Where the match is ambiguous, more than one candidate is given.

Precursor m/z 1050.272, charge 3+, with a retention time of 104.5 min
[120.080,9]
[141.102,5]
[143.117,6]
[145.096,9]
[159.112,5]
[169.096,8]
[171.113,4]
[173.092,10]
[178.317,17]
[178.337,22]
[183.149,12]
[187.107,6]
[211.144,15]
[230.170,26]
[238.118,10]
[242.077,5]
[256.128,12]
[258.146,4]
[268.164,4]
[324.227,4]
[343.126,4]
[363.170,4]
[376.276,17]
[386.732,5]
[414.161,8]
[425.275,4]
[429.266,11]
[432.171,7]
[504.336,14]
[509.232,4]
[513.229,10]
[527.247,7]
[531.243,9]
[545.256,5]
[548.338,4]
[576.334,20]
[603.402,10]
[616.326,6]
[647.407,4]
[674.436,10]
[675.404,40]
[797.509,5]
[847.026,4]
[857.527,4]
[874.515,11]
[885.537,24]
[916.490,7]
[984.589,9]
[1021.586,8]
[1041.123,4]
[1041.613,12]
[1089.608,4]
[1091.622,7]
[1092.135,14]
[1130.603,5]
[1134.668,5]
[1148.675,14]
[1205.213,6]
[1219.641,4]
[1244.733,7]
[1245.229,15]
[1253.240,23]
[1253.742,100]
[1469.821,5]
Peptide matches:
* TAVDSGIPLLTNFQVTK(tmt)LFAEAVQK(tmt), probability 99%
PTMs: a TMT 6/10/11-plex tag on K17 and a TMT 6/10/11-plex tag on K25; Molecular formula: C139[13C]8H240N32[15N]2O41; Theoretical neutral mass: 3147.7949 Da; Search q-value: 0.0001; Species: Homo sapiens; Measured neutral mass: 3147.794 Da; Stretches of unproven order: T1-A2, V3-G6, P8-L10, N12-K17, A20-E21
Annotation: 376.276 -> y1; 504.336 -> y2; 603.402 -> y3; 674.436 -> y4; 874.515 -> y6; 1021.586 -> y7; 1134.668 -> y8; 1041.123 -> y14 2+; 1091.622 -> y15 2+; 1253.240 -> y18 2+; 173.092 -> b2; 531.243 -> b6; 1244.733 -> y18-NH3 2+; 513.229 -> b6-H2O; 145.096 -> a2; 258.146 -> internal-SGI; 268.164 -> internal-GIP; 324.227 -> internal-IPL; 425.275 -> internal-PLLT; 120.080 -> imm(F); 230.170 -> tag ion; 1245.229 -> y18-NH3 2+ isotope

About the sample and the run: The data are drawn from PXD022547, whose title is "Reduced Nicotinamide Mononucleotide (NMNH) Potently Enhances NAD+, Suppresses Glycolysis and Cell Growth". Species: Homo sapiens. Conditions of this sample: material: cultured cells. Cleavage enzyme: trypsin. The measurements used Orbitrap Fusion Lumos as the mass spectrometer and HCD for fragmentation.